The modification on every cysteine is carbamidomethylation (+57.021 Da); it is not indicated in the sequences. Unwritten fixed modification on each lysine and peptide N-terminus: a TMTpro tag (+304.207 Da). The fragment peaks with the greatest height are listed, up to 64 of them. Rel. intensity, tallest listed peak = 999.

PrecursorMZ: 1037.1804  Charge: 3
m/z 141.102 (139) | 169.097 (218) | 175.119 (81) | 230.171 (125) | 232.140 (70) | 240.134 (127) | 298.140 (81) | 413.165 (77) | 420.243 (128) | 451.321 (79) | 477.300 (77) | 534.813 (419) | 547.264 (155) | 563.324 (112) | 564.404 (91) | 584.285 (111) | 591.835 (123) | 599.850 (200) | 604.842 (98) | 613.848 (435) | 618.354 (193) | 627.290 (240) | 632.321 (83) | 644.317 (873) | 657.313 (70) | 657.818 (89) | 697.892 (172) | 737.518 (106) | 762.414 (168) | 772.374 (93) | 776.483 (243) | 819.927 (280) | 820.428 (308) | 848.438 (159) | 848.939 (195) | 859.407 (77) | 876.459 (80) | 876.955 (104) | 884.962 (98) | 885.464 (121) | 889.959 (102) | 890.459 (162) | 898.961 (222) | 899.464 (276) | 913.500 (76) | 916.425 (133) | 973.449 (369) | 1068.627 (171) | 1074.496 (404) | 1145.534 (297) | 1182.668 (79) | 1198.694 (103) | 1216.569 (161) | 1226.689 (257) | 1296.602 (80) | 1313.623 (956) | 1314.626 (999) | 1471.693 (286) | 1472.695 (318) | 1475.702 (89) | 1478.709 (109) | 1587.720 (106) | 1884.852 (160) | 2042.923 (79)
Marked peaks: {"175.119": "y1+ +R", "232.140": "y2+ +G", "547.264": "y5+ +PSM", "644.317": "y6+ +P", "772.374": "y7+ +Q", "859.407": "y8+ +S", "916.425": "y9+ +G", "973.449": "y10+ +G", "1074.496": "y11+ +T", "1145.534": "y12+ +A", "1216.569": "y13+ +A", "1313.623": "y14+ +P", "657.313": "y14++", "1471.693": "y16+ +GT", "737.518": "b1+ +K", "477.300": "b3++ +SE", "1068.627": "b4+ +D", "534.813": "b4++", "563.324": "b5++ +G", "1226.689": "b6+ +T", "613.848": "b6++", "697.892": "b8++ +PA", "762.414": "b9++ +E", "819.927": "b10++ +D", "848.438": "b11++ +G", "898.961": "b12++ +T", "627.290": "y6-NH3+", "1296.602": "y14-NH3+", "604.842": "b6-H2O++", "889.959": "b12-H2O++", "1198.694": "a6+", "141.102": "internal PA-CO", "169.097": "internal PA", "240.134": "internal PAA", "298.140": "internal PAE", "413.165": "internal PAED", "657.818": "y14++ iso1", "820.428": "b10++ iso1", "848.939": "b11++ iso1", "890.459": "b12-H2O++ iso1", "899.464": "b12++ iso1", "1314.626": "y14+ iso1", "1472.695": "y16+ iso1"}
Candidate peptides:
  KSEDGTPAEDGTPAATGGSQPPSMGR 99%
Chemical formula: C116[13C]14H211N33[15N]4O48S
Calculated mass: 3108.5279 Da
Precursor error: -2.7 ppm
Explained intensity: 80%
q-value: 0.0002
Organism: Homo sapiens
Order not shown by the fragments: S2-E3, P7-A8, P22-M24

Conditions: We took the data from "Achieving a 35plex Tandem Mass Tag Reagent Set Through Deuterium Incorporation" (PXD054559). Organism: Homo sapiens. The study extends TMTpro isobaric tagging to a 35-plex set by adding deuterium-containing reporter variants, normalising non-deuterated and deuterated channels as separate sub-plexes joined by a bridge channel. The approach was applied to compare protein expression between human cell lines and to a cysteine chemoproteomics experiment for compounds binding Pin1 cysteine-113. Conditions of this sample: material: cells. The digesting enzyme was trypsin. Precursors were fragmented using HCD.